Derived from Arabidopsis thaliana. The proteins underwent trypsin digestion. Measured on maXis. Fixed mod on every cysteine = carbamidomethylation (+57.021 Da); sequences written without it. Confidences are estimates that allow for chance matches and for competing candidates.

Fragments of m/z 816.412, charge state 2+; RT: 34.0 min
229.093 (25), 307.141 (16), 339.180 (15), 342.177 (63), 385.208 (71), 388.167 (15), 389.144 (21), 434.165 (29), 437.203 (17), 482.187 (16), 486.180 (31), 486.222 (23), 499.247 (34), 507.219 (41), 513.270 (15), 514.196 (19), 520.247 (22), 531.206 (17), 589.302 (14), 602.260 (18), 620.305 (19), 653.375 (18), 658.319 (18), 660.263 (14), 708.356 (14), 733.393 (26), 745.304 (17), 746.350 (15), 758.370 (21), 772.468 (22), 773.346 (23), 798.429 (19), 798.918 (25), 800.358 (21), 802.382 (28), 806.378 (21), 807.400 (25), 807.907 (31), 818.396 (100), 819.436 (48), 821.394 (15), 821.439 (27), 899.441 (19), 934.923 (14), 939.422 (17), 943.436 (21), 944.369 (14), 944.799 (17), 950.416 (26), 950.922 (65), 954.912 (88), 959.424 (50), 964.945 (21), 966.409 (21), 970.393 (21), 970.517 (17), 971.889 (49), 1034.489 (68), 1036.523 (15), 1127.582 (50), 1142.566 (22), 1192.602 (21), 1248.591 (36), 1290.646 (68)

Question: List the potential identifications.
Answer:
1) NNIYGTHVLLEACK (99%)

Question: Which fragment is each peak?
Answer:
m/z 229.093: b2
m/z 307.141: y2
m/z 342.177: b3
m/z 507.219: y4
m/z 620.305: y5
m/z 733.393: y6
m/z 800.358: b7
m/z 807.400: precursor-H2O++
m/z 807.907: precursor-NH3++
m/z 899.441: b8
m/z 1127.582: y10
m/z 1290.646: y11

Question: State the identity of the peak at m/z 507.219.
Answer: Peak at m/z 507.219, assigned y4: the last 4 residues (EACK), charge 1+.

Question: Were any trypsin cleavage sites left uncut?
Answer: Missed sites: 0.

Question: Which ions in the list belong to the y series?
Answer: y2, y4, y5, y6, y10 and y11.

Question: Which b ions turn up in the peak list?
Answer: b2, b3, b7 and b8.